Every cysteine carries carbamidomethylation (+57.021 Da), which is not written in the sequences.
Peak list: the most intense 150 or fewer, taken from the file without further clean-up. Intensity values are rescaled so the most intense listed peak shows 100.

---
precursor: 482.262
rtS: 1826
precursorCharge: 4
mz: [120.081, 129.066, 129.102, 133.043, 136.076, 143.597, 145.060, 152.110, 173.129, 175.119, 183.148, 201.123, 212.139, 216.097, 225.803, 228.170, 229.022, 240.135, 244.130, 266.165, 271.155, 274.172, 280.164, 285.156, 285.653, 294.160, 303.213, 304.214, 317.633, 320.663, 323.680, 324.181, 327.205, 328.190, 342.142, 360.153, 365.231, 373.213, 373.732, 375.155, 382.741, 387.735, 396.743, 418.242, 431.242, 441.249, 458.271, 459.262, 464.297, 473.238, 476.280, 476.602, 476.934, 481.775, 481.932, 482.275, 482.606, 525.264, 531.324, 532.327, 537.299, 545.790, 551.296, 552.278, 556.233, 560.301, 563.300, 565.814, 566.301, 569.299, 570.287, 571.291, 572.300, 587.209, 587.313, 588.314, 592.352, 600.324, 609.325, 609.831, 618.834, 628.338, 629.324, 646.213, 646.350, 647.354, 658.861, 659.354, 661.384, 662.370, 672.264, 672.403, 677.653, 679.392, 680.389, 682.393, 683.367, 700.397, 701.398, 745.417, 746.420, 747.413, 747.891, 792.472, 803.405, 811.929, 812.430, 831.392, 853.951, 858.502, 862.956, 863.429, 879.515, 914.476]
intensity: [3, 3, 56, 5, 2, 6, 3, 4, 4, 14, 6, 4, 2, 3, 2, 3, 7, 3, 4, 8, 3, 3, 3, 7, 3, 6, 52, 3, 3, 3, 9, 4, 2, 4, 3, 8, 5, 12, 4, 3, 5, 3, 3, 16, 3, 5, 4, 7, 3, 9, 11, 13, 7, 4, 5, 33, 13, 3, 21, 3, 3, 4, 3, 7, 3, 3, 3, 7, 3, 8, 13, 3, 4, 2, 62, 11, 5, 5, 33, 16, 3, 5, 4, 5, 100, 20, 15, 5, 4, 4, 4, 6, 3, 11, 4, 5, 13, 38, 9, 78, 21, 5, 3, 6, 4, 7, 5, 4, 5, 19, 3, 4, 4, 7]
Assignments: 266.165 -> b2; 365.231 -> b3; 387.735 -> b7-H2O 2+; 396.743 -> b7 2+; 464.297 -> b4; 592.352 -> b5; 618.834 -> b11 2+; 661.384 -> b6-H2O; 662.370 -> b6-NH3; 679.392 -> b6; 680.389 -> b6 iso1; 683.367 -> b12 2+; 747.413 -> b13 2+; 792.472 -> b7; 803.405 -> b14-NH3 2+; 811.929 -> b14 2+; 812.430 -> b14 2+ iso1; 853.951 -> b15-NH3 2+; 879.515 -> b8
Candidates, best first:
- KHVVQSISTQQEKETIA | 0.90
PTMs: none; Formula: C82H140N24O29; Monoisotopic mass: 1925.0218 Da; Explained intensity: 9%; Cleavages seen: 11 of 16; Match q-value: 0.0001; Protein: ATP synthase peripheral stalk subunit b, mitochondrial (ATP5PB, P24539); Protein's organism: Homo sapiens; Precursor neutral mass: 1925.019 Da
Looks chimeric with: KVSGSQIVDIDKR (3+, m/z 482.27): 175.119 -> y1; 228.170 -> b2; 303.213 -> y2; 418.242 -> y3; 531.324 -> y4; 587.313 -> b6; 646.350 -> y5; 700.397 -> b7; 858.502 -> y7

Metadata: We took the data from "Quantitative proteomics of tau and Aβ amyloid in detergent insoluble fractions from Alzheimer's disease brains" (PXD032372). In terms of species, the sample is from Homo sapiens. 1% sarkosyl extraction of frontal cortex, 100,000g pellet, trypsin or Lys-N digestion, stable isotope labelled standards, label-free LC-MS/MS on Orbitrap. Experimental condition: material: frontal cortex; clinical group: Alzheimer's disease. Digestion was done with Lys-N. Fragmentation: HCD; instrument: Orbitrap Eclipse.